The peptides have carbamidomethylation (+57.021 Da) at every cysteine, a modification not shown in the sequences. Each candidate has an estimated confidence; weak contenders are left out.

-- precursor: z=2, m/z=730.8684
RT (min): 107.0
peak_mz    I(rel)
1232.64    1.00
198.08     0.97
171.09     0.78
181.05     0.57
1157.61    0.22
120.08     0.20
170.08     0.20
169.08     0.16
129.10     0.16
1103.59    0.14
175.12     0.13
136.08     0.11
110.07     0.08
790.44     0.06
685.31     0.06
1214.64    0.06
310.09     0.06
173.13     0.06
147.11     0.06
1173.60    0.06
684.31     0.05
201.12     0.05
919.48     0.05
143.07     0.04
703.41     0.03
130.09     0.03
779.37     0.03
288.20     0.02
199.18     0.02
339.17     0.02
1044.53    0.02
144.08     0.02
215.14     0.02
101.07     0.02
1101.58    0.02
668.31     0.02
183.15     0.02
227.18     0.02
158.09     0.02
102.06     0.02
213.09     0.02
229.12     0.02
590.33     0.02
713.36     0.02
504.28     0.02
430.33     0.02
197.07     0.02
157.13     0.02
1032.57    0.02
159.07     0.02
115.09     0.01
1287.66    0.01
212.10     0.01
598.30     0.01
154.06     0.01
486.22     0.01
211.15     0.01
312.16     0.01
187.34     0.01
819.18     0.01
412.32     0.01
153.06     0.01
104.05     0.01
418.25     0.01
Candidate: [Acetyl]-WEALESLSQSLR
Est. probability: 0.90
Modified residues: acetylation on the N-terminus
Molecular formula: C64H101N17O22
Mass error: -5.8 ppm
Explained intensity: 26%
Source protein: Protein FAM98C (FAM98C, Q17RN3)
Measured neutral mass: 1459.722 Da
What each peak is: 175.12: y1 | 288.20: y2 | 590.33: y5 | 703.41: y6 | 790.44: y7 | 919.48: y8 | 1032.57: y9 | 1103.59: y10 | 1232.64: y11 | 158.09: y1-NH3 | 1214.64: y11-H2O | 101.07: imm(Q) | 102.06: imm(E)

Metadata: Species sampled: Homo sapiens. The digesting enzyme was trypsin. How were the ions fragmented? By HCD.